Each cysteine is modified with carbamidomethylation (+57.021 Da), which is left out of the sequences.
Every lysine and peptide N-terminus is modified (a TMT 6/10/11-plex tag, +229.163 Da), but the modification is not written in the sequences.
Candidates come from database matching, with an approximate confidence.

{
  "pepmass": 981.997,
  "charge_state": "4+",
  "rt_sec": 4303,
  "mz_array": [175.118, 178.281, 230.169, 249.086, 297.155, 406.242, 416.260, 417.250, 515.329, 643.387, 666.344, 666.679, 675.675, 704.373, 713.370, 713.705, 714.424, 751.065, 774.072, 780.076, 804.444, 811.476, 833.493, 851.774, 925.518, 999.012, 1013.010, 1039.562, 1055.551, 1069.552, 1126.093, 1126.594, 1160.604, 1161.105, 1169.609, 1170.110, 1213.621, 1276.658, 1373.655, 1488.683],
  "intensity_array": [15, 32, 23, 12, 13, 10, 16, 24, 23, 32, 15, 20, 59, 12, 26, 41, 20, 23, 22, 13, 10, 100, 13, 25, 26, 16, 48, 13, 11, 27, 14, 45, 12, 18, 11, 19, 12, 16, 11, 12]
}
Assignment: MKDQCEKCQEILSVDCSSNNPAQVQLR
Est. probability: 0.99
PTMs: only the fixed ones; Matched intensity: 82%; Cleavages seen: 18 of 26; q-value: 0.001; Protein match: Clusterin (CLU, P25473)
Interpreted peaks:
  175.118 y1
  416.260 y3
  515.329 y4
  643.387 y5
  714.424 y6
  811.476 y7
  406.242 y7^2
  925.518 y8
  1039.562 y9
  1126.594 y10
  1213.621 y11
  1373.655 y12
  1488.683 y13
  833.493 b3
  417.250 b3^2
  804.444 b7^2
  1013.010 b10^2
  675.675 b10^3
  1069.552 b11^2
  713.370 b11^3
  1126.093 b12^2
  751.065 b12^3
  1169.609 b13^2
  780.076 b13^3
  1276.658 b15^2
  1160.604 b13-H2O^2
  1161.105 b13-NH3^2
  297.155 int. PAQ
  230.169 cleaved tag
  713.705 b11^3 isotope
  1170.110 b13^2 isotope

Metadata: The study's record names Canis lupus familiaris and Angiostrongylus vasorum. Recorded for this sample: material: serum; health: healthy; tmt channels: Angiostrongylus vasorum ESP-treated and PBS control, 5 dogs each; extract: post-polymer N-terminal peptides (TAILS). The proteins underwent trypsin digestion. Note that the data were acquired on Orbitrap Fusion Lumos with HCD fragmentation.